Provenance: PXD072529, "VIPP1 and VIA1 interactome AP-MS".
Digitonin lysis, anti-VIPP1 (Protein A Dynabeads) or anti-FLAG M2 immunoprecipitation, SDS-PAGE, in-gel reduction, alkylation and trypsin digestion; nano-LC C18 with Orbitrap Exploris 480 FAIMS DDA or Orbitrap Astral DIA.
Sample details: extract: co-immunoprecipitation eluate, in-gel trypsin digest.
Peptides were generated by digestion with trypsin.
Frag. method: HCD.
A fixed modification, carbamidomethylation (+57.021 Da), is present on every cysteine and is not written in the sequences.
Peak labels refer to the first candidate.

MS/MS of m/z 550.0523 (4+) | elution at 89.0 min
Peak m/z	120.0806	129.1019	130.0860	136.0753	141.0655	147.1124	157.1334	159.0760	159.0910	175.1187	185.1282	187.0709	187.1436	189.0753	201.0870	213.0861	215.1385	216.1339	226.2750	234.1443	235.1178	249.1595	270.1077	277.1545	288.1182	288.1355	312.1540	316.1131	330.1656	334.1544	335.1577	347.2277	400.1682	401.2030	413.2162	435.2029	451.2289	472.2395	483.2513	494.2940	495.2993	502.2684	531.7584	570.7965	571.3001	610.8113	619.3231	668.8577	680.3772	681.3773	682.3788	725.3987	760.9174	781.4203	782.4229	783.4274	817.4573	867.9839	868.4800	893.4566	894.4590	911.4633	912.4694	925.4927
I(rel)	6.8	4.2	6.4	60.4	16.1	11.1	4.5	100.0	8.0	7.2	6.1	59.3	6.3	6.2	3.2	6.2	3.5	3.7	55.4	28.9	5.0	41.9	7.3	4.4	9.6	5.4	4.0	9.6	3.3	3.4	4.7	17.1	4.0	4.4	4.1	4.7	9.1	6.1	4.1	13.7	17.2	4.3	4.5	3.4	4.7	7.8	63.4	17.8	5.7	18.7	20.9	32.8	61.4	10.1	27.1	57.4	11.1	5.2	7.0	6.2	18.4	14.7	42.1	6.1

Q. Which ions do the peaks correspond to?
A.
175.12 → y1
451.23 → y3
502.27 → y8^2+
570.80 → y9^2+
619.32 → y10^2+
413.22 → y10^3+
668.86 → y11^2+
725.40 → y12^2+
760.92 → y13^2+
817.46 → y14^2+
867.98 → y15^2+
925.49 → y16^2+
277.15 → b2
401.20 → y6-H2O^2+
610.81 → y10-NH3^2+
249.16 → a2
270.11 → internal ADT-H2O
288.12 → internal ADT
312.15 → internal DTL-H2O
330.17 → internal DTL
120.08 → imm. F
136.08 → imm. Y
571.30 → y9^2+ 13C
868.48 → y15^2+ 13C

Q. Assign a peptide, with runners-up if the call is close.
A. YLADTLALVPHLARPDFER
ID confidence: 90%

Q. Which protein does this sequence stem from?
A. Eukaryotic translation initiation factor 3 subunit F (CHLRE_16g654500v5, A0A2K3CT30, Chlamydomonas reinhardtii), residues 236 to 254.

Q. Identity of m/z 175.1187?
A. The ion at m/z 175.1187 is y1, corresponding to the last residue (R), charge 1+.

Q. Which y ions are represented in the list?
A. y1, y3, y8, y9, y10, y11, y12, y13, y14, y15 and y16.